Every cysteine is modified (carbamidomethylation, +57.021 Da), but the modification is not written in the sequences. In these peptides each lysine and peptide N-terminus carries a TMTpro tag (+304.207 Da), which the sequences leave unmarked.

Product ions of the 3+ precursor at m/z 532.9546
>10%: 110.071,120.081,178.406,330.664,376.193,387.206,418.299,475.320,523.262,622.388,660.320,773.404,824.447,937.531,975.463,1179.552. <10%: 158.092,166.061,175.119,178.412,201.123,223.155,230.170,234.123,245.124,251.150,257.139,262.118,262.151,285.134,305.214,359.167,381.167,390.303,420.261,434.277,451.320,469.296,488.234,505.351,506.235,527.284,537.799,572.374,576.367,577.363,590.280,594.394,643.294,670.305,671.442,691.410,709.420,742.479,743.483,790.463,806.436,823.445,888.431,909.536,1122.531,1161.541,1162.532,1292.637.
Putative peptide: LGFSDIHFNSR
Estimated probability: 99%
Other possibilities: nothing close
Mods: only the fixed ones; Calculated monoisotopic mass: 1595.8381 Da; Precursor mass error: +2.4 ppm; Backbone bonds with an ion: 10 of 10; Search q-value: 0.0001; Source protein: TBC1 domain family member 12 (TBC1D12, O60347); Protein positions: 264-274
Peaks accounted for: imm(H) 110.071 | imm(F) 120.081 | y1-NH3+ 158.092 | y1+ 175.119 | internal IH-CO 223.155 | internal FN-CO 234.123 | y2-NH3+ 245.124 | internal IH 251.150 | internal HF-CO 257.139 | internal FN 262.118 | y2+ 262.151 | internal HF 285.134 | intact tag 305.214 | y5++ 330.664 | y3-NH3+ 359.167 | y3+ 376.193 | y6++ 387.206 | a1+ 390.303 | b1+ 418.299 | b2+ 475.320 | y8++ 488.234 | y4-NH3+ 506.235 | y4+ 523.262 | b7++ 537.799 | y10++ 590.280 | a3+ 594.394 | b3+ 622.388 | y5-NH3+ 643.294 | y5+ 660.320 | b4-H2O+ 691.410 | b4+ 709.420 | y6+ 773.404 | b5-H2O+ 806.436 | b5+ 824.447 | y7+ 888.431 | a6+ 909.536 | b6+ 937.531 | y8+ 975.463 | y9+ 1122.531 | y10-H2O+ 1161.541 | y10-NH3+ 1162.532 | y10+ 1179.552

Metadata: The sample material stems from Homo sapiens. The protease here was trypsin. MS instrument: Orbitrap Fusion Lumos | fragmentation: HCD.